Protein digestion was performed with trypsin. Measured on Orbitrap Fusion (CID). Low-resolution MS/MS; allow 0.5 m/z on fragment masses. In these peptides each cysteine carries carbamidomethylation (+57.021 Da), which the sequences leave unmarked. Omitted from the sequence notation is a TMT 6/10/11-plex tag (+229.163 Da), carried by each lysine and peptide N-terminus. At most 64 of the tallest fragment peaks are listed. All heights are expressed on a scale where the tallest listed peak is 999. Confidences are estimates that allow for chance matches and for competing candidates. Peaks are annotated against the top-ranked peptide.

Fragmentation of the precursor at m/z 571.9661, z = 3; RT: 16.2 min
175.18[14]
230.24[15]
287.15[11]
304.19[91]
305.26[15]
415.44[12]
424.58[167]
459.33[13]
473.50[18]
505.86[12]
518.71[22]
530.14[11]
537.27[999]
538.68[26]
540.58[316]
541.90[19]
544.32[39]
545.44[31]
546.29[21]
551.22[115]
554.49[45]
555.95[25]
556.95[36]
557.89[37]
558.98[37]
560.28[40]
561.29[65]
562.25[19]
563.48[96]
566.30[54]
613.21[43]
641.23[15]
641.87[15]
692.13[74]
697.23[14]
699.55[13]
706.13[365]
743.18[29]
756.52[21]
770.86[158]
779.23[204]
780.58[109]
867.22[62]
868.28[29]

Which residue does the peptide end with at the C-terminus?
That is arginine (R).

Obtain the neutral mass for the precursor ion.
1712.876 Da. Working: subtract the proton mass 1.00728 from the m/z, then multiply by 3.

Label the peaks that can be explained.
y2 +ER	304.19
y5 2+ +KGE	424.58
b6	867.22
b9 2+ +KGE	706.13
b10 2+ +E	770.86
b6 iso1	868.28

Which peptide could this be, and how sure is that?
1) SNSFSDKGEER	secure

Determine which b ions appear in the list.
b6, b9 and b10.

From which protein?
Cytoplasmic dynein 2 intermediate chain 1 (DYNC2I1, Q8WVS4), residues 245 to 255.